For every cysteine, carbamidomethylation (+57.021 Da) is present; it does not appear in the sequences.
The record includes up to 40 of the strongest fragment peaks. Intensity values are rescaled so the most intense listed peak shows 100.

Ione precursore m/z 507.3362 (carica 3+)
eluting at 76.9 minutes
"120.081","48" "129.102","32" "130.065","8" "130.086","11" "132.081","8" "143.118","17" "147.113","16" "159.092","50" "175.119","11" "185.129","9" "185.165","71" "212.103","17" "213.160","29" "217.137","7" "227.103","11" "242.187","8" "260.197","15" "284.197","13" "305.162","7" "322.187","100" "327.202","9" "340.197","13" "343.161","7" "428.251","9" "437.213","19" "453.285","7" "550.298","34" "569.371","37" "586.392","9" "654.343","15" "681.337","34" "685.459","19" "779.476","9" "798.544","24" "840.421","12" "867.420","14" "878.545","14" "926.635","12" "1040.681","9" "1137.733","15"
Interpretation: VIAVPNKLVNIVIK, probability 0.99
Formula: C72H130N18O17 | Share of listed intensity explained: 41% | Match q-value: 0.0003 | Protein: Leucine--tRNA ligase (leuS, Q8DS85) | Order not fixed by the main ion series: V1-I2, N10-V12
Peak assignments: 129.102 = y1-H2O; 130.086 = y1-NH3; 147.113 = y1; 185.165 = a2; 213.160 = b2; 260.197 = y2; 284.197 = b3; 327.202 = internal-LVN; 340.197 = internal-PNK; 569.371 = y10++; 586.392 = y5; 685.459 = y6; 798.544 = y7; 926.635 = y8; 1040.681 = y9; 1137.733 = y10
Probable co-eluting peptide: IKGEPEWMLDFR (3+), giving 175.119 = y1; 242.187 = b2; 322.187 = y2; 428.251 = b4; 437.213 = y3; 550.298 = y4; 654.343 = b6; 681.337 = y5; 840.421 = b7; 867.420 = y6

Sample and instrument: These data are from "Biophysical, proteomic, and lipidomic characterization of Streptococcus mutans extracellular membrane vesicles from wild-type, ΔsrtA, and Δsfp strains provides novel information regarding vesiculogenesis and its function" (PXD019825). Sample: Streptococcus mutans serotype C. The sample: material: cytoplasmic membrane; medium: Terleckyj defined medium; genotype: sfp deletion. The enzyme used for digestion was trypsin. Instrument | Q Exactive HF.